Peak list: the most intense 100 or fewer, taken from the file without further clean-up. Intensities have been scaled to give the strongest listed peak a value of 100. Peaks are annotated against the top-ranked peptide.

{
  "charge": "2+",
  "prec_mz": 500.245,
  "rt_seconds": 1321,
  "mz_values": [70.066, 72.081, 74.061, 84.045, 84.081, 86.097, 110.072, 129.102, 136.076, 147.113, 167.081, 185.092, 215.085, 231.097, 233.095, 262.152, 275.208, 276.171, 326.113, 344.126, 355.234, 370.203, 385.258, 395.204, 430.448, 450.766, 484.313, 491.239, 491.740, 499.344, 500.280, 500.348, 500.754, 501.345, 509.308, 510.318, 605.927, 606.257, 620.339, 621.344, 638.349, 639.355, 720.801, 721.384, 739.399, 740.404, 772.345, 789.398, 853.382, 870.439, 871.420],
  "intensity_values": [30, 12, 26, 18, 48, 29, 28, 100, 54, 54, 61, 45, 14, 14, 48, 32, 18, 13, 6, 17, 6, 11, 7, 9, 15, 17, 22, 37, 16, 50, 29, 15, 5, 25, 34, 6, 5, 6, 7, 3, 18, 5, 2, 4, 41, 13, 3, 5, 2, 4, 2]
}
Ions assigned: imm(T) (74.061) | imm(E-H2O) (84.045) | imm(K-NH3) (84.081) | y1-H2O (129.102) | y1 (147.113) | a2 (233.095) | y2 (275.208) | b3-H2O (344.126) | y6^2 (370.203) | precursor-H2O^2 (491.239) | precursor-H2O^2 13C (491.740) | y4 (509.308) | y5-H2O (620.339) | y5-H2O 13C (621.344) | y5 (638.349) | y5 13C (639.355) | y6-H2O (721.384) | y6 (739.399) | y6 13C (740.404) | b7 (853.382) | y7 (870.439)
Likeliest peptide: EMTESFKK, probability 0.99
Mods: none
Formula: C43H70N10O15S
Theoretical neutral mass: 998.4743 Da
Explained intensity: 48%
Backbone bonds with an ion: 6 of 7
From protein: E3 SUMO-protein ligase RanBP2 (Ranbp2, Q9ERU9)
Protein's organism: Mus musculus
Neutral mass: 998.475 Da

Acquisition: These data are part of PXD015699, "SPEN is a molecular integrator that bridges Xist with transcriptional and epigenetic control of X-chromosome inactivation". The origin of the sample is Mus musculus. Sample details: material: nuclear extract; extract: GFP-trap immunoprecipitate. Digested with trypsin. Peptides were fragmented with HCD and the spectra were recorded on Q Exactive HF-X.